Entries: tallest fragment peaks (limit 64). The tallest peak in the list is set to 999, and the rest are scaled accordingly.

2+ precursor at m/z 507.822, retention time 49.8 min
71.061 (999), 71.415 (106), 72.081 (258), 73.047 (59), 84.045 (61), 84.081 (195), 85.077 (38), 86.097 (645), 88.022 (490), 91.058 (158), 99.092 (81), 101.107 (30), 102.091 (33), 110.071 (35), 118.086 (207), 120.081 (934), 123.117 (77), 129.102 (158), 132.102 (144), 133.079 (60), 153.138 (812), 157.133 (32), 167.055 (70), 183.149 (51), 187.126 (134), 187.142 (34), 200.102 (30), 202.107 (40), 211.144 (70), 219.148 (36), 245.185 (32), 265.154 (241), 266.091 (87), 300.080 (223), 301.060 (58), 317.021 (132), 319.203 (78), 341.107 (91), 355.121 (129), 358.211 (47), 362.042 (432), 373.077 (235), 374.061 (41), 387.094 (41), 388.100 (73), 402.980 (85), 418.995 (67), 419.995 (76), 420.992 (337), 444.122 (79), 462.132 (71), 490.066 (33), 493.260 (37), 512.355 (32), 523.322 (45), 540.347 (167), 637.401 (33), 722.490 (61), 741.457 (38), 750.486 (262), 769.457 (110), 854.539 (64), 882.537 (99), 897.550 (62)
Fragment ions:
118.086,y1+ +V
265.154,y2+ +F
540.347,b5+
637.401,b6+ +P
319.203,b6++
750.486,b7+ +L
897.550,b8+ +F
211.144,b2-NH3+
523.322,b5-NH3+
101.107,a1+
512.355,a5+
722.490,a7+
358.211,internal PLF
72.081,imm(V)
84.045,imm(Q-NH3)
84.081,imm(K-NH3)
86.097,imm(L/I)
120.081,imm(F)
Leading candidate: KVAQLPLFV
Certainty: good, 95%
PTMs: none
Monoisotopic mass: 1013.6274 Da
Intensity explained: 35%
Backbone bonds with an ion: 4 of 8
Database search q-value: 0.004
Source protein: Neuronal pentraxin-2 (NPTX2, P47972)
Protein positions: 296-304
Species: Homo sapiens
Residues whose order the peaks leave open: K1-L5

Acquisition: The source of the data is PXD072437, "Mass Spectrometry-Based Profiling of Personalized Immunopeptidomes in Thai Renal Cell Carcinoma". Source organism: Homo sapiens. Sample conditions: material: kidney tumour tissue; clinical group: renal cell carcinoma; extract: HLA class I immunopeptides (W6/32 immunoprecipitation); fraction: 8. Sample preparation did not include digestion with a protease. Tandem mass spectra were obtained on Q Exactive HF.